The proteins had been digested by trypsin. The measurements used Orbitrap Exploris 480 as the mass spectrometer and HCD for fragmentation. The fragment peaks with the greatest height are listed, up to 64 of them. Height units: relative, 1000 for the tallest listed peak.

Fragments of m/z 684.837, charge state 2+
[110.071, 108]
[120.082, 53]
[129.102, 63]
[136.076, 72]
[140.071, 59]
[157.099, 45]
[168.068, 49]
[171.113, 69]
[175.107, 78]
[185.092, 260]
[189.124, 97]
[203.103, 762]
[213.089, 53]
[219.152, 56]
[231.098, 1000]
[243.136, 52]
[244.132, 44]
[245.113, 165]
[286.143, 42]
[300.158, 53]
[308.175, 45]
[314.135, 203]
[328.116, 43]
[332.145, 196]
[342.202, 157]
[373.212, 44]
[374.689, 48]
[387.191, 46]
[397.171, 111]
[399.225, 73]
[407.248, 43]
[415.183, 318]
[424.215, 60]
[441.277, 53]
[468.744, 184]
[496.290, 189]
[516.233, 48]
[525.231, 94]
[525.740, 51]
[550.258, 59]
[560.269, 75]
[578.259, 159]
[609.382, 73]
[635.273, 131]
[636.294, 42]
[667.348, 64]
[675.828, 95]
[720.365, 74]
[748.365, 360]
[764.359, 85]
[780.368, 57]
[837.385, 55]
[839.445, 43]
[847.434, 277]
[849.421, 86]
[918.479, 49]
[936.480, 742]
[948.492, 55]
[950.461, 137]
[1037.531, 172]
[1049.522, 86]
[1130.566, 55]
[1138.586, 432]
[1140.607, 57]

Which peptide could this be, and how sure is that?
* TETTPDDIHGIVA (prob. 0.99)

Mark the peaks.
110.071: H immonium
171.113: y2-H2O
189.124: y2
203.103: a2
213.089: b2-H2O
231.098: b2
300.158: int. TTP
308.175: int. IHG
314.135: b3-H2O
328.116: int. PDD
332.145: b3
415.183: b4-H2O
468.744: y9^2
496.290: y5
525.231: b10-H2O^2
578.259: int. PDDIH
609.382: y6
675.828: prec-H2O^2
918.479: y9-H2O
936.480: y9
1037.531: y10
1138.586: y11

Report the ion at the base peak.
m/z 231.098 is assigned as b2, that is, the first 2 residues (TE), charge 1+.